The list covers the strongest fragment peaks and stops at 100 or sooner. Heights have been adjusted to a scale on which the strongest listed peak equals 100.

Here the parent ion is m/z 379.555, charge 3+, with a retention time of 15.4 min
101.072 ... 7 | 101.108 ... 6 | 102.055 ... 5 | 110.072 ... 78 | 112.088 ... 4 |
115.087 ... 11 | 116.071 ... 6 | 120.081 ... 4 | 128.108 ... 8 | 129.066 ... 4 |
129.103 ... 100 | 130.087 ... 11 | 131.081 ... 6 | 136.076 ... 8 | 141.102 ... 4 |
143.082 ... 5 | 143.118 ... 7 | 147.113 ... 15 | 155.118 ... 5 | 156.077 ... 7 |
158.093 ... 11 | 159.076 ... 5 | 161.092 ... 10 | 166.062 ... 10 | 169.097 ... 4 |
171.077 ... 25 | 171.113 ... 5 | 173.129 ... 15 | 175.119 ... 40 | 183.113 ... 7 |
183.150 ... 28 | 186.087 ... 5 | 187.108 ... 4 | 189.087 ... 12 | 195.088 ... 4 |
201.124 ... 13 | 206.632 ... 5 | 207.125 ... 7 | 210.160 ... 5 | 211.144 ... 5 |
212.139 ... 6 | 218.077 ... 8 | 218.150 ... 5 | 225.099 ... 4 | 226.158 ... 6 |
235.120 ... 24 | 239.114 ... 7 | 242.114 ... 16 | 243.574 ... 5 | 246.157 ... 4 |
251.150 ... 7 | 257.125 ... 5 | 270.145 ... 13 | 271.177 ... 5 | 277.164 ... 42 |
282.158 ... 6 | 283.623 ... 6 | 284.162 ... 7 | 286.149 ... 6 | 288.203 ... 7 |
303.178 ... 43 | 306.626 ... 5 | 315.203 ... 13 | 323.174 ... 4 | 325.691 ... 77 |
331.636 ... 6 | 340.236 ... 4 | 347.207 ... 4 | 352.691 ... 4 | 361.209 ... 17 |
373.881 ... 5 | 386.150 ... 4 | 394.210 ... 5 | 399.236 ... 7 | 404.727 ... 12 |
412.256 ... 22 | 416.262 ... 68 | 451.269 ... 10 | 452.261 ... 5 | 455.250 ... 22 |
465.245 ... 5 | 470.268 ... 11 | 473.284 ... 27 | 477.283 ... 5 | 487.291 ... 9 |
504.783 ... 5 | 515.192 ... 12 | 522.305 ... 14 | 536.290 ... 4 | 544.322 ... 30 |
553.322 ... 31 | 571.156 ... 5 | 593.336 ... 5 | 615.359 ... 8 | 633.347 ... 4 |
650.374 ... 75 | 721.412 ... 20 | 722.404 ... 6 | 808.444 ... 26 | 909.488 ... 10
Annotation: y1 +R 175.119; y2 +A 246.157; y3 +G 303.178; y4 +L 416.262; y5 +H 553.322; y5^2+ 277.164; y6 +P 650.374; y6^2+ 325.691; y8 +SA 808.444; y8^2+ 404.727; y9 +T 909.488; y9^2+ 455.250; y10^2+ +V 504.783; b5 487.291; y1-NH3 158.093; y3-NH3 286.149; y4-NH3 399.236; y5-NH3 536.290; y6-NH3 633.347; b2-H2O 210.160; b2-NH3 211.144; b6-NH3^2+ 284.162; b7-NH3^2+ 352.691; a1 101.108; precursor-NH3^3+ 373.881; int(GA-CO) 101.072; int(GA) 129.066; int(SA-CO) 131.081; int(AP-CO) 141.102; int(LG-CO) 143.118; int(SA) 159.076; int(TS-CO) 161.092; int(AP) 169.097; int(TS-H2O) 171.077; int(LG) 171.113; int(VT-CO) 173.129; int(VT-H2O) 183.113; int(TS) 189.087; int(VT) 201.124; int(PH-CO) 207.125; int(PH) 235.120; int(HL) 251.150; immonium H 110.072; immonium R-NH3 112.088
First choice: KVTSAPHLGAR
ID confidence: firm
Other contenders: -
Mods: none | Theoretical neutral mass: 1135.6462 Da | Order not shown by the fragments: S4-A5

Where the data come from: The protease here was trypsin. Instrument | Q Exactive.